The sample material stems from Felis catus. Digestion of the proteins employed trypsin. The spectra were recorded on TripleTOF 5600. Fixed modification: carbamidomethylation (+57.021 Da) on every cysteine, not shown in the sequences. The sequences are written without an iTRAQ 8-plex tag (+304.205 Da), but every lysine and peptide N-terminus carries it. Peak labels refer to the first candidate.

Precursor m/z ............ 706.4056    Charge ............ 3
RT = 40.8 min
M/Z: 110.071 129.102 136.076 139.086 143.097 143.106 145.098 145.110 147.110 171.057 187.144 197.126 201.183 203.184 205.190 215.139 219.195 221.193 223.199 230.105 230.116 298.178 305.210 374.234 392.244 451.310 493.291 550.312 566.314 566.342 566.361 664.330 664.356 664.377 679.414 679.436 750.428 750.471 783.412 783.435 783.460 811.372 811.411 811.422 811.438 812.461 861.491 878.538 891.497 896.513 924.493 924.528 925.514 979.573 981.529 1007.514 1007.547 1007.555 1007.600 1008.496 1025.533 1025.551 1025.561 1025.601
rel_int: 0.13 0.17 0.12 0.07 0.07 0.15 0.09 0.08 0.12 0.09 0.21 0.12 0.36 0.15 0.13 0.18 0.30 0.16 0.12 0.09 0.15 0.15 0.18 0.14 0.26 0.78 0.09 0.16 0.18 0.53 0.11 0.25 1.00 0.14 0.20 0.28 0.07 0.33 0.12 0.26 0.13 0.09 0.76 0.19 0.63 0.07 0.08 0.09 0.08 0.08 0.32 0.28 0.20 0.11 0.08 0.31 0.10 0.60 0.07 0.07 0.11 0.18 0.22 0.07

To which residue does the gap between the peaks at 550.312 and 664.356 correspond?
A residue mass of 114.043, that of asparagine (N), matches the observed gap of 114.044.

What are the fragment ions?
{"b4": 664.356, "y1": 451.310, "y2": 566.342, "y4": 750.471, "b6": 924.493, "y3": 679.436, "a5": 783.435, "b1": 392.244, "b7": 1025.561, "b5": 811.422, "tag ion": 305.210, "b3": 550.312, "y6": 979.573, "b7-H2O": 1007.547, "b2": 493.291, "y5": 878.538, "y5-NH3": 861.491, "a6": 896.513}

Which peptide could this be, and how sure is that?
STGNFLTLTQAIDK (0.99)

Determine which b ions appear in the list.
b1, b2, b3, b4, b5, b6 and b7.